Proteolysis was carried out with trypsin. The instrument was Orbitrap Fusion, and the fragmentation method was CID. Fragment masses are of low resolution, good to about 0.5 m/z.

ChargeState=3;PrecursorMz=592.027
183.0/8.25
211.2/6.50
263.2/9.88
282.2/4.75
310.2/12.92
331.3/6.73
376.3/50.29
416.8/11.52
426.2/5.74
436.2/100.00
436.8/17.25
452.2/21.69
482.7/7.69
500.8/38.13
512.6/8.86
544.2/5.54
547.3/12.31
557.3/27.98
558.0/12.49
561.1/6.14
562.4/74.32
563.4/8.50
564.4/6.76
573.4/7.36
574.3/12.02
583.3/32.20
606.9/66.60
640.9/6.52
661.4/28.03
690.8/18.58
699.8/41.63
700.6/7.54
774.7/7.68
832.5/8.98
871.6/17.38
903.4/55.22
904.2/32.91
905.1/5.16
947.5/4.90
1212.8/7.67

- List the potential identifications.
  {"[+229.1629]-FNLDLAPIVWK[+229.1629]": "99%"}

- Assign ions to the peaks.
  331.3 y3²⁺; 376.3 y1; 416.8 b5²⁺; 436.2 y5²⁺; 452.2 b6²⁺; 500.8 b7²⁺; 557.3 b8²⁺; 562.4 y2; 563.4 y2 13C; 606.9 b9²⁺; 661.4 y3; 699.8 y10²⁺ or b10²⁺; 774.7 y4; 832.5 b5; 871.6 y5; 903.4 b6; 1212.8 b9

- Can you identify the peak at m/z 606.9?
  It is b9²⁺ at m/z 606.9: the first 9 residues (FNLDLAPIV), charge 2+.

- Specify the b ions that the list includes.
  b5, b6, b7, b8 and b9.